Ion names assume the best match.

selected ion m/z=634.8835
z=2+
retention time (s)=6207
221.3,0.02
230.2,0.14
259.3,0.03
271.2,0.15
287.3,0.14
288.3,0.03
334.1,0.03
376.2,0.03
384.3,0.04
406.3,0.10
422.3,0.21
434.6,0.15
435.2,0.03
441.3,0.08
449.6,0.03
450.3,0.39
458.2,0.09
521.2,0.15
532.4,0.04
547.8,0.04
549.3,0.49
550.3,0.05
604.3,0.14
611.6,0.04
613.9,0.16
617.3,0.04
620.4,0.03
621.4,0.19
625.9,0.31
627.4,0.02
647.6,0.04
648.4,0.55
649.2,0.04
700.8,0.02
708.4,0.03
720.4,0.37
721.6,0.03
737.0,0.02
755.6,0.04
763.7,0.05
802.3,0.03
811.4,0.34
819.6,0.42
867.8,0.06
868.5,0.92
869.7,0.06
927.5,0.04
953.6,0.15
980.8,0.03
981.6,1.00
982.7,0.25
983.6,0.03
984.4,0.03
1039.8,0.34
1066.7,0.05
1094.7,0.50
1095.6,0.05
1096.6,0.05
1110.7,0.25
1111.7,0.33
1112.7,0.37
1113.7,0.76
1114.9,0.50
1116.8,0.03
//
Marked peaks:
- y4, 458.2
- y5, 621.4
- y6, 720.4
- y7, 819.6
- b1, 287.3
- b2, 450.3
- b3, 549.3
- b4, 648.4
- b5, 811.4
- b6, 868.5
- b7, 981.6
- b8, 1094.7
- y2-17, 271.2
- y3-17, 384.3
- y4-17, 441.3
- y5-17, 604.3
- a1, 259.3
- a2, 422.3
- a3, 521.2
- a4, 620.4
- a7, 953.6
- a8, 1066.7
- parent-18^2, 625.9
- b3 iso1, 550.3
- b4 iso1, 649.2
- y6 iso1, 721.6
- b6 iso1, 869.7
- b8 iso1, 1095.6
Peptide candidates:
1) (+229.16)-GYVVYGIIR (99%)
Mass error: +2.6 ppm
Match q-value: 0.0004
Protein's organism: Paratrimastix pyriformis
Precursor neutral mass: 1267.752 Da
Residues whose order the peaks leave open: none

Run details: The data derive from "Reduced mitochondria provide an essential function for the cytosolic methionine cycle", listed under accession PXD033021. Sample source (organism): Paratrimastix pyriformis. Conditions of this sample: material: cells; tmt channels: differential centrifugation subcellular fractions (LOPIT). Enzymatic digestion was performed using trypsin. The instrument was Orbitrap Fusion, and the fragmentation method was CID. Fragment tolerance: 0.5 m/z.